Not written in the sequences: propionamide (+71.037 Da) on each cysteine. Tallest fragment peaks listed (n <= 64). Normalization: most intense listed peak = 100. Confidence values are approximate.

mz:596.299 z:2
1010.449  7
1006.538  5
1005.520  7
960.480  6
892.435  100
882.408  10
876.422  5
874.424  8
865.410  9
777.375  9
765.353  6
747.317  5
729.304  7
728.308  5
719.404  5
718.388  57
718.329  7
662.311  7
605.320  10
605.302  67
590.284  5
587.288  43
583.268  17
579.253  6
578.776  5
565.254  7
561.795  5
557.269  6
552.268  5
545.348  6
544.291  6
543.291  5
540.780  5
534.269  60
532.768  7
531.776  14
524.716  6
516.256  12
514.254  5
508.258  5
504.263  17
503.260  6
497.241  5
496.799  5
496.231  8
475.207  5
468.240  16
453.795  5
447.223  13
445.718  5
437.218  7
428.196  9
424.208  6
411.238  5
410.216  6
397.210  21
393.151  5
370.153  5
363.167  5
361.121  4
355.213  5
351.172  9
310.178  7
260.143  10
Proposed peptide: EGICIAHSYK (prob. 99%)
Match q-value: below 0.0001; Observed mass: 1190.583 Da
Fragment matches:
| m/z | ion |
|---|---|
| 310.178 | y2+ |
| 397.210 | y3+ |
| 496.231 | int. CIAH |
| 503.260 | y8++ |
| 516.256 | y4-H2O+ |
| 531.776 | y9++ |
| 534.269 | y4+ |
| 587.288 | b5+ |
| 605.302 | y5+ |
| 718.388 | y6+ |
| 777.375 | b7-H2O+ |
| 874.424 | y7-H2O+ |
| 882.408 | b8+ |
| 892.435 | y7+ |
| 1005.520 | y8+ |

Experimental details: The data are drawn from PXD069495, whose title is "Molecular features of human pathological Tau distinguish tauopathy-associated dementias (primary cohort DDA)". Taxonomy: Homo sapiens. Pathological Tau was isolated from post-mortem brains of people with different tauopathies (Alzheimer disease, familial AD, chronic traumatic encephalopathy, corticobasal degeneration, Pick's disease, progressive supranuclear palsy, dementia with Lewy bodies) and healthy controls to map disease-specific post-translational modifications. This subset holds data-dependent acquisition runs of sarkosyl-insoluble Tau fractions from Alzheimer disease and chronic traumatic encephalopathy cases. Sample conditions: material: cerebral cortex; clinical group: chronic traumatic encephalopathy; extract: sarkosyl-insoluble fraction. Proteins were proteolysed with trypsin. Mass spectrometer used: timsTOF Pro.